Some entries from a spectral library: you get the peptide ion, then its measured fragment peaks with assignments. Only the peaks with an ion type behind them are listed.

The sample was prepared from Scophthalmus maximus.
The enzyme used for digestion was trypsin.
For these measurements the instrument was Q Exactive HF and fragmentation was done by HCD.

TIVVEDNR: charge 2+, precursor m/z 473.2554
171.149/72 [int(VV-CO)] 175.119/71 [y1] 185.165/18 [int(IV-CO)] 187.144/999 [a2] 199.144/33 [int(VV)] 201.123/160 [int(VE-CO)]
213.161/18 [int(IV)] 215.139/503 [b2] 229.119/23 [int(VE)] 272.136/17 [y2-NH3] 289.162/213 [y2] 314.208/60 [b3]
404.189/58 [y3] 533.231/197 [y4] 632.300/390 [y5] 714.344/24 [y6-NH3] 731.368/914 [y6]
Confidence: almost certain, 99%

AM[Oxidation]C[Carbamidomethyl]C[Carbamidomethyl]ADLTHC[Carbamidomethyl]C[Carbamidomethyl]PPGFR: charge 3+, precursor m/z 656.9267
110.072/353 [immonium H] 120.081/177 [immonium F] 133.043/224 [immonium C(cam)] 155.082/210 [b2-CH4SO] 175.119/211 [y1] 219.081/251 [b2]
476.265/107 [y4] 507.137/137 [int(C[Carbamidomethyl]C[Carbamidomethyl]AD)] 515.720/196 [y8++] 573.320/426 [y5] 584.239/126 [y14+++] 622.791/234 [y10++]
633.248/166 [y15+++] 680.301/116 [y11++] 715.816/336 [y12++] 716.331/165 [y6-NH3] 733.348/244 [y6] 795.837/463 [y13++]
867.342/196 [y14-NH3++] 875.853/999 [y14++] 893.373/274 [y7] 1030.437/197 [y8] 1131.481/157 [y9]
Confidence: almost certain, 99%

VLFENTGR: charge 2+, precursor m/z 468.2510
120.081/340 [immonium F] 175.119/45 [y1] 185.165/552 [a2] 213.160/218 [b2] 333.189/25 [y3] 362.176/43 [y6++]
447.232/171 [y4] 576.273/271 [y5] 706.321/24 [y6-NH3] 723.341/999 [y6] 836.420/138 [y7]
Confidence: almost certain, 99%